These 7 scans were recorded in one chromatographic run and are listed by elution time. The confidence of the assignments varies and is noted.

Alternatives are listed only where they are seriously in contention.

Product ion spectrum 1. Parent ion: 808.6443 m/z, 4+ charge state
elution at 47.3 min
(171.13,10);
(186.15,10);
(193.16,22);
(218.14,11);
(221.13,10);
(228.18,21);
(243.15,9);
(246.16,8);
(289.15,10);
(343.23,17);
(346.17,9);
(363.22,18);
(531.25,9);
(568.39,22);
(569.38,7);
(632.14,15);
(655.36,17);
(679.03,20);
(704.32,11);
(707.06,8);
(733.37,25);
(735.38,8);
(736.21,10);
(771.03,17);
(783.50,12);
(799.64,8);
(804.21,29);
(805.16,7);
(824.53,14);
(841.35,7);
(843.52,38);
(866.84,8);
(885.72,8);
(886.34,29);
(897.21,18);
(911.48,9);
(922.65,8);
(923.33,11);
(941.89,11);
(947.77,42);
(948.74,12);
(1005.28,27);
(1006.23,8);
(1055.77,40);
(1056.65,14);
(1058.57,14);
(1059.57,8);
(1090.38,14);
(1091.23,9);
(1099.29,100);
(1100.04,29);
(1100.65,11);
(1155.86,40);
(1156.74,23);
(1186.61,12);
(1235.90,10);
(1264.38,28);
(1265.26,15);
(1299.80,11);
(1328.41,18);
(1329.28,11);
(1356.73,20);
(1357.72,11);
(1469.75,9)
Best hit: GIGYGQGAGC[+57.0215]LSTDTGEHLGLQFQQSPKPAR as its M+1 isotope
Probability: 60%
Other possibilities: GIGYGQ[+0.9840]GAGC[+57.0215]LSTDTGEHLGLQFQQSPKPAR - 20%; none of these - 20%
Neutral mass: 3230.548 Da (M+1 peak)
Fragment matches (first sequence): [(246.16, "y(2)"), (343.23, "y(3)"), (568.39, "y(5)"), (655.36, "y(6)"), (783.50, "y(7)"), (911.48, "y(8)"), (1058.57, "y(9)"), (1186.61, "y(10)"), (1356.73, "y(12)"), (679.03, "y(12)++"), (1469.75, "y(13)"), (735.38, "y(13)++"), (897.21, "y(16)++"), (632.14, "y(17)+++"), (1005.28, "y(18)++"), (1055.77, "y(19)++"), (1099.29, "y(20)++"), (1155.86, "y(21)++"), (771.03, "y(21)+++"), (1235.90, "y(22)++"), (1264.38, "y(23)++"), (843.52, "y(23)+++"), (866.84, "y(24)+++"), (1328.41, "y(25)++"), (171.13, "b(2)"), (228.18, "b(3)"), (704.32, "b(8)"), (363.22, "a(4)"), (733.37, "a(9) or y(20)+++"), (947.77, "y(17)++ or y(27)+++"), (1299.80, "y(11) or y(24)++"), (569.38, "y(5) 13C"), (1059.57, "y(9) 13C"), (1357.72, "y(12) 13C")]

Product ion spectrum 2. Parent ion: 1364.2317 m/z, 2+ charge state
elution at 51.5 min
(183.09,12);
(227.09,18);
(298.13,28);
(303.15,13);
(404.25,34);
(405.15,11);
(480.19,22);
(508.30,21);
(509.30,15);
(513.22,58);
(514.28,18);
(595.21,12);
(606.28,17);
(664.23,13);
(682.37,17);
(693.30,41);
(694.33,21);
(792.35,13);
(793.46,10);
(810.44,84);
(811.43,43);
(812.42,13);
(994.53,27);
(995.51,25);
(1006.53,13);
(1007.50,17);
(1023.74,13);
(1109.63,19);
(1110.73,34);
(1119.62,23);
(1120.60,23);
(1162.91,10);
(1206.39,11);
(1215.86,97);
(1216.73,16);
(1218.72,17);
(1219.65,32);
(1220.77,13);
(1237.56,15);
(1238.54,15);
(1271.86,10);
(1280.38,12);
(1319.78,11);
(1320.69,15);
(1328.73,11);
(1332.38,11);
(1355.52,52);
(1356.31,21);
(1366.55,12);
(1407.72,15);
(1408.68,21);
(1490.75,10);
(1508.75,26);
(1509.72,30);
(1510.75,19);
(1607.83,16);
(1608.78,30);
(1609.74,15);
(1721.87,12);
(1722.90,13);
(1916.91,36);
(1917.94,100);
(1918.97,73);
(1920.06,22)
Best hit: APEPISSKPVIVTGLQDTTVSSDSVAK as its M+1 isotope
Probability: 35%
Other possibilities: APEPISSKPVIVTGLQ[+0.9840]DTTVSSDSVAK - 20%; none of these - 45%
Deamidation and a 13C precursor both add about 1 Da.
Neutral mass: 2726.449 Da (M+1 peak)
Fragment matches (first sequence): [(404.25, "y(4)"), (606.28, "y(6)"), (693.30, "y(7)"), (994.53, "y(10)"), (1109.63, "y(11)"), (1237.56, "y(12)"), (1407.72, "y(14)"), (1508.75, "y(15)"), (1607.83, "y(16)"), (1916.91, "y(19)"), (298.13, "b(3)"), (508.30, "b(5)"), (595.21, "b(6)"), (682.37, "b(7)"), (810.44, "b(8)"), (1006.53, "b(10)"), (1119.62, "b(11)"), (1218.72, "b(12)"), (1319.78, "b(13)"), (1490.75, "y(15)-H2O"), (664.23, "b(7)-H2O"), (1917.94, "b(19)-NH3"), (480.19, "a(5)"), (792.35, "y(8) or b(8)-H2O"), (1355.52, "parent-NH3++"), (405.15, "y(4) 13C"), (694.33, "y(7) 13C"), (811.43, "b(8) 13C"), (1509.72, "y(15) 13C"), (1918.97, "b(19)-NH3 13C")]

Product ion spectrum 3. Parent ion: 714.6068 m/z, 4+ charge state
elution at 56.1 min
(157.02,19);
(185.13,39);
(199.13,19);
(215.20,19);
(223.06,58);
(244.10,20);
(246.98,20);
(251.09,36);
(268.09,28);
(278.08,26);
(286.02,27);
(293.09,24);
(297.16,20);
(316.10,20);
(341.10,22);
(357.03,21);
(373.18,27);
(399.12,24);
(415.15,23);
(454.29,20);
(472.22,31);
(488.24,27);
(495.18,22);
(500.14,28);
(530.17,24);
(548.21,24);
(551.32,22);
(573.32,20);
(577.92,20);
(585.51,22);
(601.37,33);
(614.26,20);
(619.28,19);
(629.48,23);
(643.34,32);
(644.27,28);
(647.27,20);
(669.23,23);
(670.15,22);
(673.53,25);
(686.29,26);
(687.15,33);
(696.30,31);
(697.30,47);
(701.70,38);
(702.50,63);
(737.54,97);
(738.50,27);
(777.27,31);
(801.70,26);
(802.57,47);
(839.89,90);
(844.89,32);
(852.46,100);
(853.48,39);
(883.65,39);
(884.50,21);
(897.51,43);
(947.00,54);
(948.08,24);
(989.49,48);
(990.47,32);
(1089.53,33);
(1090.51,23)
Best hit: LATMMVQGQEYEAGGSVIHPLNLHMK as its M+1 isotope
Probability: 85%
Other possibilities: none of these - 15%
Bonds covered: 13 of 25 | Neutral mass: 2854.398 Da (M+1 peak)
Fragment matches: [(278.08, "y(2)"), (415.15, "y(3)"), (852.46, "y(7)"), (989.49, "y(8)"), (601.37, "y(10)++"), (673.53, "y(12)++"), (701.70, "y(13)++"), (737.54, "y(14)++"), (883.65, "y(16)++"), (185.13, "b(2)"), (286.02, "b(3)"), (548.21, "b(5)"), (647.27, "b(6)"), (1089.53, "b(10)"), (268.09, "b(3)-H2O"), (399.12, "b(4)-H2O"), (530.17, "b(5)-H2O"), (157.02, "a(2)"), (619.28, "a(6)"), (853.48, "y(7) 13C"), (990.47, "y(8) 13C"), (1090.51, "b(10) 13C")]

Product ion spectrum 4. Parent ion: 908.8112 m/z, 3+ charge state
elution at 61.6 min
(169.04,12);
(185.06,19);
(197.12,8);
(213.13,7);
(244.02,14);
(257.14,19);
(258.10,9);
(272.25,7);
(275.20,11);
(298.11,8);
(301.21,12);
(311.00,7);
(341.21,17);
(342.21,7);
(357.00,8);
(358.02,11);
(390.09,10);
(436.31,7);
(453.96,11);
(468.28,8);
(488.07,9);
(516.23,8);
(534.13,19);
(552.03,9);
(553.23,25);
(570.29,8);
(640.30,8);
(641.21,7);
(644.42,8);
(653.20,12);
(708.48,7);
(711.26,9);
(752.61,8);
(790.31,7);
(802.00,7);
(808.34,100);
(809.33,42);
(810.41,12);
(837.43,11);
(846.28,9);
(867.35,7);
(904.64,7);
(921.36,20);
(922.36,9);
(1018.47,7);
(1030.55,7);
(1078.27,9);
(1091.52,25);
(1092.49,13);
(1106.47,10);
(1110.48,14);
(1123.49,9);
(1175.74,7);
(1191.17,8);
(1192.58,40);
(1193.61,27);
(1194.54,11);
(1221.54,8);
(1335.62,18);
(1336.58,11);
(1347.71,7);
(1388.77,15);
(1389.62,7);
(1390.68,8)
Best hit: LVQQTILC[+57.0215]HQNPVTGLLPASYDQK as its M+1 isotope
Probability: 75%
Other possibilities: LVQQTILC[+57.0215]HQN[+0.9840]PVTGLLPASYDQK - 10%; none of these - 15%
Deamidation and a 13C precursor both add about 1 Da.
Neutral mass: 2723.412 Da (M+1 peak)
Fragment matches (first sequence): [(275.20, "y(2)"), (390.09, "y(3)"), (553.23, "y(4)"), (640.30, "y(5)"), (711.26, "y(6)"), (808.34, "y(7)"), (921.36, "y(8)"), (1091.52, "y(10)"), (1192.58, "y(11)"), (1388.77, "y(13)"), (752.61, "y(20)+++"), (213.13, "b(2)"), (341.21, "b(3)"), (570.29, "b(5)"), (1221.54, "b(10)"), (1335.62, "b(11)"), (257.14, "y(2)-H2O"), (790.31, "y(7)-H2O"), (185.06, "a(2)"), (809.33, "y(7) 13C"), (922.36, "y(8) 13C"), (1092.49, "y(10) 13C"), (1193.61, "y(11) 13C"), (1336.58, "b(11) 13C"), (1389.62, "y(13) 13C")]

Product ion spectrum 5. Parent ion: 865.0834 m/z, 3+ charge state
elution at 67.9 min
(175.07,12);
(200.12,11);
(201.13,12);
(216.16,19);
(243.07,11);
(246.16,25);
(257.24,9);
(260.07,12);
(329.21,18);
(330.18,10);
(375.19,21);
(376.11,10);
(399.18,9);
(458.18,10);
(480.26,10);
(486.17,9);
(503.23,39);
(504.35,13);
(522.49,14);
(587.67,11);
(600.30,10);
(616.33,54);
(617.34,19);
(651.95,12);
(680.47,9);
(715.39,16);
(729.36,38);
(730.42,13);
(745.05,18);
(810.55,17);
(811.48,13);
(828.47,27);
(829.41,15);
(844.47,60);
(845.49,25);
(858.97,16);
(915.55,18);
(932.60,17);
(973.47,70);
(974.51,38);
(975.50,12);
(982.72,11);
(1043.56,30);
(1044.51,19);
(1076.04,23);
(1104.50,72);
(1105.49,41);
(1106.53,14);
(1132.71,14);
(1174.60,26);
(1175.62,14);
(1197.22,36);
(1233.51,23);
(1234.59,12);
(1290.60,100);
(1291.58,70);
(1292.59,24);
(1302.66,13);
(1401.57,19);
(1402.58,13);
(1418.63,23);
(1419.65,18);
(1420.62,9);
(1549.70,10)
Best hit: KKLETDISQMQGEMEDILQEAR as its M+1 isotope
Probability: 80%
Other possibilities: none of these - 20%
Neutral mass: 2592.228 Da (M+1 peak)
Fragment matches: [(175.07, "y(1)"), (246.16, "y(2)"), (375.19, "y(3)"), (503.23, "y(4)"), (616.33, "y(5)"), (729.36, "y(6)"), (844.47, "y(7)"), (973.47, "y(8)"), (1104.50, "y(9)"), (1233.51, "y(10)"), (1290.60, "y(11)"), (1418.63, "y(12)"), (1549.70, "y(13)"), (257.24, "b(2)"), (600.30, "b(5)"), (715.39, "b(6)"), (828.47, "b(7)"), (915.55, "b(8)"), (458.18, "b(8)++"), (1043.56, "b(9)"), (522.49, "b(9)++"), (1174.60, "b(10)"), (1302.66, "b(11)"), (651.95, "b(11)++"), (680.47, "b(12)++"), (745.05, "b(13)++"), (932.60, "b(16)++"), (486.17, "y(4)-NH3"), (1401.57, "y(12)-NH3"), (810.55, "b(14)++ or b(7)-H2O"), (858.97, "parent-H2O+++"), (504.35, "y(4) 13C"), (617.34, "y(5) 13C"), (730.42, "y(6) 13C"), (829.41, "b(7) 13C"), (845.49, "y(7) 13C"), (974.51, "y(8) 13C"), (1044.51, "b(9) 13C"), (1105.49, "y(9) 13C"), (1175.62, "b(10) 13C"), (1234.59, "y(10) 13C"), (1291.58, "y(11) 13C"), (1402.58, "y(12)-NH3 13C"), (1419.65, "y(12) 13C")]

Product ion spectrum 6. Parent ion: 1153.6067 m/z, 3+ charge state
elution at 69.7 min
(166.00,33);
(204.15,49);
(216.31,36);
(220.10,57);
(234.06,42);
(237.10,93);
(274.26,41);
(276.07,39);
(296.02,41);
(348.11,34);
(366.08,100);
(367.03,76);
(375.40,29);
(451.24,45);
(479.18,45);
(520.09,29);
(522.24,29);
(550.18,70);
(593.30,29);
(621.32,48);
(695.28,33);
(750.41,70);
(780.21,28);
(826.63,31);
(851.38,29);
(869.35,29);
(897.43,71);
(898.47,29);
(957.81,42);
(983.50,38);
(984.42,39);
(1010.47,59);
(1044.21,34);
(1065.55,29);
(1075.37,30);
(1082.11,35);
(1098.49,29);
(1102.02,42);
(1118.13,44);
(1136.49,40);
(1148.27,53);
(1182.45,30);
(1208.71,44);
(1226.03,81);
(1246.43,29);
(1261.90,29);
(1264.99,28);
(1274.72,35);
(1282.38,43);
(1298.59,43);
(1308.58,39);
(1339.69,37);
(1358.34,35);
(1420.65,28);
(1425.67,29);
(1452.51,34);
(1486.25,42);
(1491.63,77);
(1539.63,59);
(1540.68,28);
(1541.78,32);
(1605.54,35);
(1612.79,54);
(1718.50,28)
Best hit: VHELAAEFISKPQNLEILEGEKAEFVCSISK
Probability: 90%
Precursor mass error: +5.2 ppm | Bonds covered: 11 of 30 | Neutral mass: 3457.798 Da
Fragment matches: [(234.06, "y(2)"), (983.50, "y(9)"), (1539.63, "y(14)"), (237.10, "b(2)"), (366.08, "b(3)"), (479.18, "b(4)"), (550.18, "b(5)"), (276.07, "b(5)++"), (621.32, "b(6)"), (750.41, "b(7)"), (375.40, "b(7)++"), (897.43, "b(8)"), (1010.47, "b(9)"), (348.11, "b(3)-H2O"), (1264.99, "b(23)-H2O++"), (522.24, "a(5)"), (593.30, "a(6)"), (869.35, "a(8)"), (898.47, "b(8) 13C"), (1540.68, "y(14) 13C")]

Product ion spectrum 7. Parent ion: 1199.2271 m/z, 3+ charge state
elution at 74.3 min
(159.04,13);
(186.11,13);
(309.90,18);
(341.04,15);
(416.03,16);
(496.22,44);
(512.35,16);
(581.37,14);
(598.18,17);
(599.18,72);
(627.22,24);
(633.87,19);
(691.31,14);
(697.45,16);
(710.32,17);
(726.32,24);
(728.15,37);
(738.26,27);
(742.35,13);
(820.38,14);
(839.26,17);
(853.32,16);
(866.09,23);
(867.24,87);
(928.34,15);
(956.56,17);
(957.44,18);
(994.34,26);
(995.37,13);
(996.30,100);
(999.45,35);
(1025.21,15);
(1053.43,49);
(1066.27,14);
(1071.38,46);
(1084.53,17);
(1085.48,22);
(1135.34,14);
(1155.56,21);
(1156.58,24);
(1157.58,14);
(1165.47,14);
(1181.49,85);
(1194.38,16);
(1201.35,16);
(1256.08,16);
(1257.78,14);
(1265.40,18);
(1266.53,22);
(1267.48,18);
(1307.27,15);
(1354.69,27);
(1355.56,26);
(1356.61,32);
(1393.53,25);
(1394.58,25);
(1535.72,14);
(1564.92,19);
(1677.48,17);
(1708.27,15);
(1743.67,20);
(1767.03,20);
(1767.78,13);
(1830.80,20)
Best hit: DQVAHSEVQAEAGASATLSC[+57.0215]EVAQAQTEVMWYK as its M+1 isotope
Probability: 85%
Other possibilities: none of these - 15%
Bonds covered: 13 of 32 | Neutral mass: 3594.659 Da (M+1 peak)
Fragment matches: [(309.90, "y(2)"), (496.22, "y(3)"), (627.22, "y(4)"), (726.32, "y(5)"), (956.56, "y(7)"), (1084.53, "y(8)"), (1155.56, "y(9)"), (1354.69, "y(11)"), (1165.47, "y(21)++"), (1201.35, "y(22)++"), (994.34, "b(9)"), (1194.38, "b(11)"), (598.18, "b(11)++"), (1393.53, "b(14)"), (697.45, "b(14)++"), (1071.38, "b(21)++"), (1256.08, "b(25)++"), (1266.53, "y(10)-NH3"), (1156.58, "b(23)++ or y(21)-H2O++"), (1265.40, "b(12) or y(23)++"), (1356.61, "y(25)-NH3++ or y(25)-H2O++"), (159.04, "immonium W"), (995.37, "b(9) 13C"), (1267.48, "y(10)-NH3 13C"), (1355.56, "y(11) 13C"), (1394.58, "b(14) 13C")]

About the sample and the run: The analysed material came from Homo sapiens. Cryosections lysed in SDS buffer with sonication, reduced (TCEP), alkylated (IAA), S-Trap trypsin digestion; nano-LC C18 120 min gradient, DIA acquisition on Orbitrap with iRT standards; MaxQuant library-based LFQ. The sample: material: skeletal muscle biopsy; clinical group: healthy (no neuromuscular disorder); extract: whole tissue protein lysate, tryptic digest. Enzyme: trypsin. Fragmentation by HCD; spectra measured on Orbitrap Fusion Lumos. The fragment scans are low resolution (about ±0.5 m/z).